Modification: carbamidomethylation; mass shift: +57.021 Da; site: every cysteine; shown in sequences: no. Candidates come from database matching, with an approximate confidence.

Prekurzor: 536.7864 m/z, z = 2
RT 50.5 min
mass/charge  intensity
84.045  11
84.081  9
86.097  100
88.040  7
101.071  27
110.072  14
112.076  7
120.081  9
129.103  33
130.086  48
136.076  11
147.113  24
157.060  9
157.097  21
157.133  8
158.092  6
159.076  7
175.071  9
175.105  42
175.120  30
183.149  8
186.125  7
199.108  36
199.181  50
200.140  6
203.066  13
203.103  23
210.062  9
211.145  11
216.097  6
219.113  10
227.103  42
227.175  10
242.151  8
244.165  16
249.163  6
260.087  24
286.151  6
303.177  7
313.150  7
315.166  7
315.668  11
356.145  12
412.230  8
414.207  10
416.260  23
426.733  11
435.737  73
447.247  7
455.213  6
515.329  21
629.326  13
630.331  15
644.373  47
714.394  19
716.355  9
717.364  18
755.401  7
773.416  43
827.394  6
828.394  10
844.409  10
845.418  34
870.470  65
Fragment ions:
y1 +R 175.120
y2 +Q 303.177
y3 +I 416.260
y4 +V 515.329
y5 +E 644.373
y6 +E 773.416
y7 +P 870.470
y7^2+ 435.737
b2 +TT 203.103
y1-NH3 158.092
y2-NH3 286.151
y6-H2O 755.401
y7-H2O^2+ 426.733
int(TP) 199.108
int(PE) 227.103
int(IQ) 242.151
int(PEE) 356.145
int(PEEV) 455.213
imm(E-H2O) 84.045
imm(L/I) 86.097
imm(Q) 101.071
Rank 1: TTPEEVIQR
Posterior probability: 0.99
Molecular formula: C45H77N13O17 | Cleavages seen: 7 of 8 | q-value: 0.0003 | Organism: Caenorhabditis elegans | Order taken from the database: none

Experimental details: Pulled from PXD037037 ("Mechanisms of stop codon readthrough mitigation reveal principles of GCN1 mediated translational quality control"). Organisms in this study: Caenorhabditis elegans and Homo sapiens. Proteins were digested with trypsin. Fragment spectra were generated by HCD and measured on Q Exactive HF.